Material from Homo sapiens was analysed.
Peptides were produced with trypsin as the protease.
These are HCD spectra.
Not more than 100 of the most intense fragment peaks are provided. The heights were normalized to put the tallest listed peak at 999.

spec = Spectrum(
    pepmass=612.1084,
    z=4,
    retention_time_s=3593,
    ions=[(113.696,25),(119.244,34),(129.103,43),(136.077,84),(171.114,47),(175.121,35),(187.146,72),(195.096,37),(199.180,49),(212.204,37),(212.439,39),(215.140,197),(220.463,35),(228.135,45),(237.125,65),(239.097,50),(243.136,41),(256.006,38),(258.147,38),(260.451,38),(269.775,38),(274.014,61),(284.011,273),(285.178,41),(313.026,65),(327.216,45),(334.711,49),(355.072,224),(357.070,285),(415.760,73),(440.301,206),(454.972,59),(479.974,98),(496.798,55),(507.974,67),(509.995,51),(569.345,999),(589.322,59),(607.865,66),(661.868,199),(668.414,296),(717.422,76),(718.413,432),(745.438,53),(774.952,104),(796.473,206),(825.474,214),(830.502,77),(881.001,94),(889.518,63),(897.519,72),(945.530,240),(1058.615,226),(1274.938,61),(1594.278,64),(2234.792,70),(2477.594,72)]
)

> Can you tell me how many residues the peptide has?
The peptide is 21 residues long.

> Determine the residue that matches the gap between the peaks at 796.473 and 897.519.
For a gap of 101.046, the match is threonine (T), with residue mass 101.048.

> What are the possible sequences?
RAVIEVQTLITYIDLKEALEK (almost certain)

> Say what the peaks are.
569.345	b5
718.413	y12^2
668.414	b6
945.530	y8
1058.615	y9
825.474	y14^2
440.301	b4
796.473	b7
661.868	y11^2
215.140	int. TL
774.952	y13^2
881.001	y15-17^2
136.077	Y immonium
830.502	y7
717.422	y6
415.760	y7^2
187.146	int. TL-28
897.519	b8
589.322	y5
496.798	b9-18^2
334.711	b6^2
171.114	int. AV
327.216	b3
228.135	int. VQ
129.103	y1-18
243.136	int. IE
285.178	b5^2
258.147	y2-18